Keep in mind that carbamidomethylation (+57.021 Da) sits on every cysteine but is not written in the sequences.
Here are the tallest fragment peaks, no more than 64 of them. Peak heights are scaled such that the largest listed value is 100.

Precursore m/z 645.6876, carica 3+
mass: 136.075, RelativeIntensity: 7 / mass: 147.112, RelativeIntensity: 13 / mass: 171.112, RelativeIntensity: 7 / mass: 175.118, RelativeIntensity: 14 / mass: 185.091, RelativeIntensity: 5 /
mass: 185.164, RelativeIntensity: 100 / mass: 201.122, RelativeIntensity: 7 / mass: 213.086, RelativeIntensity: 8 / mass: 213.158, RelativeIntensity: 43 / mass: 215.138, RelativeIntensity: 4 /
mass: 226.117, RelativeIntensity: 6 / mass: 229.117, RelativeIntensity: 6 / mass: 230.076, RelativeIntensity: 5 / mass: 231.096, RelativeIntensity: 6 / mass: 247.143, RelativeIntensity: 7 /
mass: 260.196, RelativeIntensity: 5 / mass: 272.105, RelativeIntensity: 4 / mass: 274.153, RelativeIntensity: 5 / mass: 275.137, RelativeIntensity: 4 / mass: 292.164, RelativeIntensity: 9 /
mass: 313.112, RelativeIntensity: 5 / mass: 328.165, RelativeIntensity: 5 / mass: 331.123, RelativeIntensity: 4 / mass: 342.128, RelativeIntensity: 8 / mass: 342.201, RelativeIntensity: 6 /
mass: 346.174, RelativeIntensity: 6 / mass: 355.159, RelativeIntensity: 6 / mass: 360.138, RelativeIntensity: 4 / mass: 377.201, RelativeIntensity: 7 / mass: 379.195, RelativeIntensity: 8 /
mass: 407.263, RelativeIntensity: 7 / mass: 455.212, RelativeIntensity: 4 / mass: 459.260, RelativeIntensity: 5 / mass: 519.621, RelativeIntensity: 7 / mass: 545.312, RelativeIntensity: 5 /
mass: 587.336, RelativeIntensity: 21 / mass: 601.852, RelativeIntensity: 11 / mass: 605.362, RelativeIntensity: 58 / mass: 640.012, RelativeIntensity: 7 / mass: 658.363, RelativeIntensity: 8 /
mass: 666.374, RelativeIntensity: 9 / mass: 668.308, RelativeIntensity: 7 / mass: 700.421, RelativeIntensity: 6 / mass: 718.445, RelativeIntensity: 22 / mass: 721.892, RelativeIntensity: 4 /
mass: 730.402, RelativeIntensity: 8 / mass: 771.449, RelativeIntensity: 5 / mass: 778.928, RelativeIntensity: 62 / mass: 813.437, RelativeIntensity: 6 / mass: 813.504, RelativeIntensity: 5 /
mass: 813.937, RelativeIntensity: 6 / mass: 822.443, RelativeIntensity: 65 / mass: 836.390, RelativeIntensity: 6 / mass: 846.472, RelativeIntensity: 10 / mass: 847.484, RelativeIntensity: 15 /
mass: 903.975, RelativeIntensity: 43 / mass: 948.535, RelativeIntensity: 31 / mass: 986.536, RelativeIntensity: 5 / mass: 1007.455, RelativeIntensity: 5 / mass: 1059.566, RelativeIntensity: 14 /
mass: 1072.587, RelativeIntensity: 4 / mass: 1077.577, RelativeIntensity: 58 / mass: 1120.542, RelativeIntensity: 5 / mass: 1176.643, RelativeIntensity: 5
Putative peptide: KYSPQEIAMATVTALRR (very high)
PTMs: none; Theoretical neutral mass: 1934.0408 Da; Backbone bonds with an ion: 8 of 16; From protein: Fructose-bisphosphate aldolase (ALDOA, A0A671VEZ0); Position in protein: 243-259
Ion assignments:
175.118  y1
545.312  y10²⁺
601.852  y11²⁺
666.374  y12²⁺
730.402  y13²⁺
778.928  y14²⁺
519.621  y14³⁺
822.443  y15²⁺
903.975  y16²⁺
292.164  b2
379.195  b3
1072.587  y10-NH3
721.892  y13-NH3²⁺
813.437  y15-H2O²⁺
813.937  y15-NH3²⁺
274.153  b2-H2O
275.137  b2-NH3
640.012  parent-NH3³⁺
355.159  internal-PQE
136.075  imm. Y

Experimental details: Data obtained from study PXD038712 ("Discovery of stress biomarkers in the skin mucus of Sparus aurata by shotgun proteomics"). Organism: Sparus aurata. Experimental condition: material: skin mucus; treatment: hypoxia. Digestion enzyme: trypsin. The mass spectrometer used for acquisition was Q Exactive.